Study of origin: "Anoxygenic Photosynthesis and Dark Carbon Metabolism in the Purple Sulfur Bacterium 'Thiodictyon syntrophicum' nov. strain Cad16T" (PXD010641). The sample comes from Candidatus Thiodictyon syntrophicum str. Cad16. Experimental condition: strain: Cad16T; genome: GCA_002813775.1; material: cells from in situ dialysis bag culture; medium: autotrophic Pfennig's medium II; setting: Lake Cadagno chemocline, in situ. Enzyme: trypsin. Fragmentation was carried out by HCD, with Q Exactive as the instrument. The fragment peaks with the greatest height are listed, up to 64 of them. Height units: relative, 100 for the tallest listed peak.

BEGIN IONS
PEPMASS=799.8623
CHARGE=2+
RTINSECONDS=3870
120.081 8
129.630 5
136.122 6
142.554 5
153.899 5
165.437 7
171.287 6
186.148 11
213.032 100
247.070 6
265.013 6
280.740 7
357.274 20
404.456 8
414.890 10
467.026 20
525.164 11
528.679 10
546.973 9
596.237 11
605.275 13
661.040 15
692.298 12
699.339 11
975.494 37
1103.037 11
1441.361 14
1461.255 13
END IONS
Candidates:
* M[+15.9949]DFDVVIASPDAM[+15.9949]R: probable, 90%
Bond coverage: 4 of 13
Protein: Large ribosomal subunit protein uL1 (rplA, A0A2K8U4H4)
Protein's organism: Candidatus Thiodictyon
Order not fixed by the main ion series: M1-D4, V6-A8, P10-R14
Peak identities: 975.494 [y9] | 605.275 [y5] | 692.298 [y6] | 525.164 [b4] | 699.339 [y7-CH4SO] | 120.081 [immonium F]